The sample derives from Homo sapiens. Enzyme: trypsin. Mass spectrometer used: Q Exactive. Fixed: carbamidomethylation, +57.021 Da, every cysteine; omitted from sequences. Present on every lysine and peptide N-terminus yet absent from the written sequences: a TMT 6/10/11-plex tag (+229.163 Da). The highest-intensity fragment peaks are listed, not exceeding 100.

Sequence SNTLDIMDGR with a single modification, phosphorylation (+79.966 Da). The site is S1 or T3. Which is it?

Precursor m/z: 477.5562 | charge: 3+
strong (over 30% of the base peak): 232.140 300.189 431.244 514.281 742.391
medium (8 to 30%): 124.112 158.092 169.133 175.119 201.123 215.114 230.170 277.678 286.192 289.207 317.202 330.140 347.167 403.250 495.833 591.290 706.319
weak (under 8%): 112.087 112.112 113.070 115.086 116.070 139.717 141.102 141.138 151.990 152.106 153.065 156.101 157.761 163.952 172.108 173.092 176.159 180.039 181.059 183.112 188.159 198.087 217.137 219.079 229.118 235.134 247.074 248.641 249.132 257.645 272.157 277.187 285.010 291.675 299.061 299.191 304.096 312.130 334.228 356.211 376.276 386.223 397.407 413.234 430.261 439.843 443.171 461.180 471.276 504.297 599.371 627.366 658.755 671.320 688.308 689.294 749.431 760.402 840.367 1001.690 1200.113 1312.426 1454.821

Answer: T3 (SNT(ph)LDIMDGR). The assignment to T3 agrees with b1+ at 317.202 and b2+ at 431.244, while the assignment to S1 does not.

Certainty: confident
Assigned peaks:
112.087,imm R-NH3
158.092,y1-NH3+
175.119,y1+
201.123,LD-CO internal
215.114,y2-NH3+
219.079,MD-CO internal
229.118,LD internal
230.170,intact tag
232.140,y2+
247.074,MD internal
289.207,a1+
304.096,MDG internal
317.202,b1+
330.140,y3-NH3+
347.167,y3+
403.250,a2+
413.234,b2-H2O+
431.244,b2+
461.180,y4-NH3+
514.281,b3-H3PO4+
591.290,y5+
627.366,b4-H3PO4+
688.308,y6-H2O+
689.294,y6-NH3+
706.319,y6+
742.391,b5-H3PO4+
840.367,b5+